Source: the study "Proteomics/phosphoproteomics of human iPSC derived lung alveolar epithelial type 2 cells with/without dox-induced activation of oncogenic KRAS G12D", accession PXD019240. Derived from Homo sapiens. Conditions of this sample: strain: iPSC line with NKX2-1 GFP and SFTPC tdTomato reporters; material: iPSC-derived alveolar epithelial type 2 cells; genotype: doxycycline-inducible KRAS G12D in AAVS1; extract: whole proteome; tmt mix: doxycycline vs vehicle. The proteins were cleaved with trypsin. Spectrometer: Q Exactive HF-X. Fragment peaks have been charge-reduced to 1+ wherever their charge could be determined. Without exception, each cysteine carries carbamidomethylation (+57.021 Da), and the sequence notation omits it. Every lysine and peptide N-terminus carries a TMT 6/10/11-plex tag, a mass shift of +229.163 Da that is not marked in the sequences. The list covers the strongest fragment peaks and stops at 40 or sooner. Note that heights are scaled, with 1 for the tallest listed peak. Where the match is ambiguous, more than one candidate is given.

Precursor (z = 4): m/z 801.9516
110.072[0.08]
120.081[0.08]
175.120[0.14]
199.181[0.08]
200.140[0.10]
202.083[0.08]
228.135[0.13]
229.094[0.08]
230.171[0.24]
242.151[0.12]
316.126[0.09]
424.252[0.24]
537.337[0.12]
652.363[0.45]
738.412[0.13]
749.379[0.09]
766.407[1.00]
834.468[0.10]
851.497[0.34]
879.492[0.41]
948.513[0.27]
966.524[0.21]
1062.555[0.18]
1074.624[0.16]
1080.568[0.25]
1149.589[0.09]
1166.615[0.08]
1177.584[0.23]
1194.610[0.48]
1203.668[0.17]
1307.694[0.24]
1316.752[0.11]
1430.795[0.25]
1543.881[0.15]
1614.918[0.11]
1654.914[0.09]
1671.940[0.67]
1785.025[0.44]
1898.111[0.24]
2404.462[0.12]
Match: GHLDNISNNLLIGAINIENGKANSVR
Reliability: secure
Other contenders: none
Chemical formula: C132[13C]8H236N40[15N]2O43
Calculated monoisotopic mass: 3203.7781 Da
Mass error: -0.2 ppm
Bond coverage: 18 of 25
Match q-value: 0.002
From protein: Aconitate hydratase, mitochondrial (ACO2, Q99798)
Species: Homo sapiens
Peak annotations:
ion	m/z
imm. H	110.072
y1	175.120
NI-CO internal	200.140
SN internal	202.083
NI internal	228.135
NN internal	229.094
cleaved tag	230.171
IGA internal	242.151
SNN internal	316.126
b2	424.252
b3	537.337
b4	652.363
a5	738.412
b5-NH3	749.379
b5	766.407
a6	851.497
b6	879.492
b7-H2O	948.513
b7	966.524
b8-H2O	1062.555
y8	1074.624
b8	1080.568
a9	1166.615
b9-NH3	1177.584
b9	1194.610
y9	1203.668
b10	1307.694
y10	1316.752
y11	1430.795
y12	1543.881
y13	1614.918
y14-NH3	1654.914
y14	1671.940
y15	1785.025
y16	1898.111